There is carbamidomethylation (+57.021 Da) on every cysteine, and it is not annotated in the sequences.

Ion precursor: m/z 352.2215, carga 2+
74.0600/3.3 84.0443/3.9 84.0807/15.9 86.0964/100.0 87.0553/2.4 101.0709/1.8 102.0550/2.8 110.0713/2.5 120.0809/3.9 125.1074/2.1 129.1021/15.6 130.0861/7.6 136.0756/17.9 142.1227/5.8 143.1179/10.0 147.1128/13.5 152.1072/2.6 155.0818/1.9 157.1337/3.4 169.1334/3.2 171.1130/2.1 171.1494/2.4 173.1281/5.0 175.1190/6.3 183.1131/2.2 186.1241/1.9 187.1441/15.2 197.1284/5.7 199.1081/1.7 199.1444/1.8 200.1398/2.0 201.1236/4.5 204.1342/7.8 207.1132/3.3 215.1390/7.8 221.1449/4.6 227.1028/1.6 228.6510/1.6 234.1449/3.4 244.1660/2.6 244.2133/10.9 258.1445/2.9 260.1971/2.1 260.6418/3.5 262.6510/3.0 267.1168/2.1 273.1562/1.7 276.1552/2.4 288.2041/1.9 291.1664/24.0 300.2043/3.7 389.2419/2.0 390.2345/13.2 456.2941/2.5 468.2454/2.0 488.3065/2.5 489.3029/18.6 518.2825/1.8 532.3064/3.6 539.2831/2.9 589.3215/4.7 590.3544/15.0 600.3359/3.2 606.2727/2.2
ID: LTVVSGK - high
PTMs: none
Taxon: Entamoeba histolytica
Order taken from the database: none
Peak assignments:
147.1128,y1
204.1342,y2
291.1664,y3
390.2345,y4
489.3029,y5
590.3544,y6
215.1390,b2
129.1021,y1-H2O
130.0861,y1-NH3
186.1241,y2-H2O
273.1562,y3-H2O
197.1284,b2-H2O
187.1441,a2
171.1494,internal VV-CO
173.1281,internal TV-CO
183.1131,internal TV-H2O
199.1444,internal VV
201.1236,internal TV
74.0600,imm T
84.0807,imm K-NH3
86.0964,imm L/I

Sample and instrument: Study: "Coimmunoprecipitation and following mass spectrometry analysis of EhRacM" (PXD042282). The sample originates from Entamoeba histolytica HM-1:IMSS. The sample: strain: HM-1:IMSS; material: trophozoites; genotype: empty vector (pEhEx-HA mock); treatment: DSP crosslinking; medium: BIS medium; extract: anti-HA co-immunoprecipitation eluate. The peptides result from digestion with trypsin. Spectrometer: Orbitrap Fusion Lumos.